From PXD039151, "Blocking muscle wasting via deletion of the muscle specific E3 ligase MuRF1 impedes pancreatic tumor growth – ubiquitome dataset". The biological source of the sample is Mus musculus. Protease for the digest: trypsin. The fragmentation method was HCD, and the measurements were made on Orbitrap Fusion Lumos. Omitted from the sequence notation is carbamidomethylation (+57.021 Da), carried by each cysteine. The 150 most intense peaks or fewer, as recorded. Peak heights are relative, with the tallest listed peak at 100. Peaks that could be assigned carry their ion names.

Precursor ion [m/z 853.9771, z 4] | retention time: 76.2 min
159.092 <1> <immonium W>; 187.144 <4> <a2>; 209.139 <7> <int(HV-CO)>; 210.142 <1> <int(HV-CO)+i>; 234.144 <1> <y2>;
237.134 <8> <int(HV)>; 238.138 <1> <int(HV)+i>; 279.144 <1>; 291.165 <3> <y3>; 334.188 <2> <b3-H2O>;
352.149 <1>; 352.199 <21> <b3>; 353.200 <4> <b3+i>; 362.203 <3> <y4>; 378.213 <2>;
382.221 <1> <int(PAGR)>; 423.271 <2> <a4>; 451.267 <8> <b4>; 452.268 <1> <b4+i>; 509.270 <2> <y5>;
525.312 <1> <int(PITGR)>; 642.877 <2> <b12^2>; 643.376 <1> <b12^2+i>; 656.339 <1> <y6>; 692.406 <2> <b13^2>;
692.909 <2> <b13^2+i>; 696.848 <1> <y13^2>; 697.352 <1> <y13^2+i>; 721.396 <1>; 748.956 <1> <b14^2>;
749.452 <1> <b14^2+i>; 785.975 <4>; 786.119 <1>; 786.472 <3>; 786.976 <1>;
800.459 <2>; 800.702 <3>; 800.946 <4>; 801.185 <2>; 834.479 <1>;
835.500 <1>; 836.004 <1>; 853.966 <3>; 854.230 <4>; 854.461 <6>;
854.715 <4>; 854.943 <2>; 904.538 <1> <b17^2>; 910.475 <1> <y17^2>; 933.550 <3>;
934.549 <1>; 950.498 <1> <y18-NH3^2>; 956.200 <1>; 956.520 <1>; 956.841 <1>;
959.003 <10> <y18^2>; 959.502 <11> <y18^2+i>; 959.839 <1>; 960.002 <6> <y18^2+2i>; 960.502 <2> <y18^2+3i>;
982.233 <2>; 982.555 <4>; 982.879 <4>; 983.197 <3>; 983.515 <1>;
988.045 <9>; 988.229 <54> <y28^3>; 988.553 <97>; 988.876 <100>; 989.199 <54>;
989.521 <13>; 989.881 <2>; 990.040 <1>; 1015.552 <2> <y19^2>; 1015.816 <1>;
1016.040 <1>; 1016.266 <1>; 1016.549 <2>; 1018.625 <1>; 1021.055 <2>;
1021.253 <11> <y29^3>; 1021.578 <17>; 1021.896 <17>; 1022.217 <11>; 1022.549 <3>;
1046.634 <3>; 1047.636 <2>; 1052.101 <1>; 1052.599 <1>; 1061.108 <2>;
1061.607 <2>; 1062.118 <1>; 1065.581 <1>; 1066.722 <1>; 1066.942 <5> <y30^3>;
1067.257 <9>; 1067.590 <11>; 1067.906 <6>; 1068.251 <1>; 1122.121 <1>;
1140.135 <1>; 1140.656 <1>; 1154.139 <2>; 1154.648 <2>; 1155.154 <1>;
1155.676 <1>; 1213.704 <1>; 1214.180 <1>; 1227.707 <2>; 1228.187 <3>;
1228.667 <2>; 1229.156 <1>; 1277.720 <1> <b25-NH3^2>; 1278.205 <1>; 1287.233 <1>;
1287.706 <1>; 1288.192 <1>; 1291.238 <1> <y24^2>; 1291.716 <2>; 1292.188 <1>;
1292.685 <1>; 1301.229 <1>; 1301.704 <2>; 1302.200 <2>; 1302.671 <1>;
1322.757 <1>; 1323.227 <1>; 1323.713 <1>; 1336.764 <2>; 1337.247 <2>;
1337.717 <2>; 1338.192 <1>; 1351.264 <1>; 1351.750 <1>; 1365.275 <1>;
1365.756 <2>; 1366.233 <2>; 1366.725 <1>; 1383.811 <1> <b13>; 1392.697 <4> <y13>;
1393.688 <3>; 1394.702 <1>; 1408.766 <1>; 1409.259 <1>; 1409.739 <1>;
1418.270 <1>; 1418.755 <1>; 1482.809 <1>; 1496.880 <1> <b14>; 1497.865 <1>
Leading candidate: TIHVPAGRPIELVIPITGRPPPTASWFFAGSK (high)
Modified residues: none; Precursor mass error: -0.8 ppm; Explained intensity: 28%; Observed mass: 3411.879 Da; Residues the ladder does not order: T1-I2, P5-R8, P9-L12, I16-T17, G18-R19, P20-W26, S31-K32